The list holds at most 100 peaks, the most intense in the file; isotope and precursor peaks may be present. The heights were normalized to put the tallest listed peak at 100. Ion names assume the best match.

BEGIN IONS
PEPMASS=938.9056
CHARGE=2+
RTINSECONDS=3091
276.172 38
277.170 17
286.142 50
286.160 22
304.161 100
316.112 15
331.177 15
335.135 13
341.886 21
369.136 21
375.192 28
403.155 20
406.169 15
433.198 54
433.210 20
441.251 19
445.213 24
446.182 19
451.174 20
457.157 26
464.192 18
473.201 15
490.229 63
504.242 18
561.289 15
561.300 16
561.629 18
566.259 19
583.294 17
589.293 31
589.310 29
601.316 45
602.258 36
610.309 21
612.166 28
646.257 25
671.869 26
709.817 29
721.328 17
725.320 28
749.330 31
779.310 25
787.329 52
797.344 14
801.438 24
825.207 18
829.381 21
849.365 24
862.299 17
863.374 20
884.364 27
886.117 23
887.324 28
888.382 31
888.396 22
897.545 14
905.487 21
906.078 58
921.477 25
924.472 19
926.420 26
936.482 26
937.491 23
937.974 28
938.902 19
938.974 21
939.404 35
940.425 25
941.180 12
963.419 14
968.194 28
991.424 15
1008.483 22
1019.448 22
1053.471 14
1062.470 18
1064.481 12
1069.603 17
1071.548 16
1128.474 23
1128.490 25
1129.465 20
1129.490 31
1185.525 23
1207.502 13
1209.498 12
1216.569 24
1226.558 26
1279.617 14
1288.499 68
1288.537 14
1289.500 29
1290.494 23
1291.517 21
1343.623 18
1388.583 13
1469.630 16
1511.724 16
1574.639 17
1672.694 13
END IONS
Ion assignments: 375.192 [y3 +EAR], 504.242 [y4 +E], 884.364 [y7 +C[Carbamidomethyl]GY], 1128.474 [y9 +PF], 1288.499 [y10 +C[Carbamidomethyl]], 787.329 [y13 2+ +EGV], 1672.694 [y14 +V], 304.161 [b2 +[Carbamidomethyl]-FV], 433.210 [b3 +E], 490.229 [b4 +G], 589.293 [b5 +V], 749.330 [b6 +C[Carbamidomethyl]], 286.160 [b2-H2O], 276.172 [a2], 561.300 [a5], 938.902 [parent 2+], 286.142 [int(VEG)], 939.404 [parent 2+ M+1], 1289.500 [y10 M+1], 1290.494 [y10 M+2]
Putative peptide: [Carbamidomethyl]-FVEGVC[Carbamidomethyl]PFC[Carbamidomethyl]GYEEAR
Confidence: 90%
Monoisotopic mass: 1875.7920 Da
Precursor neutral mass: 1875.797 Da
Order not shown by the fragments: P7-F8, C9-Y11, E13-R15

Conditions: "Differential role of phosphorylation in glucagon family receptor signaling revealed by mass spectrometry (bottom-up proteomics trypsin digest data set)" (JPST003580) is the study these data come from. The sample was sourced from Homo sapiens. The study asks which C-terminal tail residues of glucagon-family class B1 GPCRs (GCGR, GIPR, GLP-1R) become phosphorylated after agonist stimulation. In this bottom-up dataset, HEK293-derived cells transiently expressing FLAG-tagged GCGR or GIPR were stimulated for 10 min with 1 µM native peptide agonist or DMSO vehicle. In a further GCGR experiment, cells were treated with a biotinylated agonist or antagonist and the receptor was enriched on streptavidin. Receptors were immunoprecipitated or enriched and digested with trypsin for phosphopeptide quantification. Recorded for this sample: strain: FreeStyle 293-F; material: cells; treatment: vehicle (DMSO); time: 10 min. The proteins were cleaved with trypsin.